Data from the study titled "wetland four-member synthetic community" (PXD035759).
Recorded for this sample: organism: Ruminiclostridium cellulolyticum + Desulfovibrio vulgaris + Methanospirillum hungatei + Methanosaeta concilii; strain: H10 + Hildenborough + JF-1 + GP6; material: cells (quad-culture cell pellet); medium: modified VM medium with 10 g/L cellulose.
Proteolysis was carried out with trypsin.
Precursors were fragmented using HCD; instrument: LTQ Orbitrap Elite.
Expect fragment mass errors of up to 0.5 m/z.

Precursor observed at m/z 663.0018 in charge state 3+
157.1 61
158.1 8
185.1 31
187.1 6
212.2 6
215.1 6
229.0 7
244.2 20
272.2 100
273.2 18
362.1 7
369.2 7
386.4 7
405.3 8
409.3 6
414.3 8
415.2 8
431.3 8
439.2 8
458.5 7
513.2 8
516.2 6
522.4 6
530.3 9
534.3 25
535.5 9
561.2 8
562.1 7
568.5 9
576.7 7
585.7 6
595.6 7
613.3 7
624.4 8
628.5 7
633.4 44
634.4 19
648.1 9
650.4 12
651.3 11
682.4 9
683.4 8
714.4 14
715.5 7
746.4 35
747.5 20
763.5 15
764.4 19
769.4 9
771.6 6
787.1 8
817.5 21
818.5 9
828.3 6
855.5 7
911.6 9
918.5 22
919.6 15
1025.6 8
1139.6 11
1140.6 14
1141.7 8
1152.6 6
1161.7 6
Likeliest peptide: AISDNNVLNGATAIVM[+15.9949]DPR
Confidence in the match: good, 90%
Mass error: -0.2 ppm
Measured neutral mass: 1985.984 Da
Fragment ions:
ion	m/z
y1-H2O+ or a2+	157.1
b2+	185.1
a3+	244.2
y2+ or b3+	272.2
y7++	409.3
b8++	414.3
y4-H2O+	516.2
y4+	534.3
y12-H2O++	628.5
y5+	633.4
y5+ M+1	634.4
b7+	714.4
b7+ M+1	715.5
y6+	746.4
y6+ M+1	747.5
y7+	817.5
y7+ M+1	818.5
y8+	918.5
y8+ M+1	919.6
b12-H2O+	1152.6